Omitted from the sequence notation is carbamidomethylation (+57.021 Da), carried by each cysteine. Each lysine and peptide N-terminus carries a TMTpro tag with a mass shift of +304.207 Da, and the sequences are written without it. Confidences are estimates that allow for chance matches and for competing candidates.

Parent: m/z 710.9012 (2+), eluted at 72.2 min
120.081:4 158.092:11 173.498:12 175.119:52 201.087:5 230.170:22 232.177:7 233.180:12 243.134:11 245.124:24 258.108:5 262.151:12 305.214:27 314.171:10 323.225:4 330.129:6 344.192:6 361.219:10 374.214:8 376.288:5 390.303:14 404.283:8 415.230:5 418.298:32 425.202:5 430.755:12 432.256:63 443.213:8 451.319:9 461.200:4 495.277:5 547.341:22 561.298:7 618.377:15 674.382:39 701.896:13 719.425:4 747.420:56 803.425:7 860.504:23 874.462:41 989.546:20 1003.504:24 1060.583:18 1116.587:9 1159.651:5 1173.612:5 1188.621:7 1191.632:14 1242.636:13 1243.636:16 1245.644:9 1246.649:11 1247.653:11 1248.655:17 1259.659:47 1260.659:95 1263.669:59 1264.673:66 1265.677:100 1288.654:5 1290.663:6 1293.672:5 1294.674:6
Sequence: LEAELEAVSR
Match confidence: very strong
Other possibilities: -
Chemical formula: C55[13C]7H106N14[15N]2O21 | Theoretical neutral mass: 1419.7894 Da | Mass error: -1.1 ppm | Intensity explained: 49% | Cleavages seen: 9 of 9 | Source protein: CAP-Gly domain-containing linker protein 2 (Clip2, O55156) | Observed mass: 1419.788 Da | Residues the ladder does not order: none
Assignments: 175.119 y1 | 262.151 y2 | 361.219 y3 | 432.256 y4 | 561.298 y5 | 674.382 y6 | 803.425 y7 | 874.462 y8 | 1003.504 y9 | 418.298 b1 | 547.341 b2 | 618.377 b3 | 747.420 b4 | 860.504 b5 | 989.546 b6 | 1060.583 b7 | 1159.651 b8 | 158.092 y1-17 | 245.124 y2-17 | 344.192 y3-17 | 415.230 y4-17 | 390.303 a1 | 719.425 a4 | 701.896 precursor-18^2+ | 201.087 int(EA) | 243.134 int(EL) | 314.171 int(AEL) | 330.129 int(EAE) | 443.213 int(EAEL) | 305.214 cleaved tag

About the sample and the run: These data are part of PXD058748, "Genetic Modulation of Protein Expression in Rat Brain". The sample was taken from Rattus norvegicus. Digestion: trypsin. Run on Orbitrap Fusion, fragmented with HCD.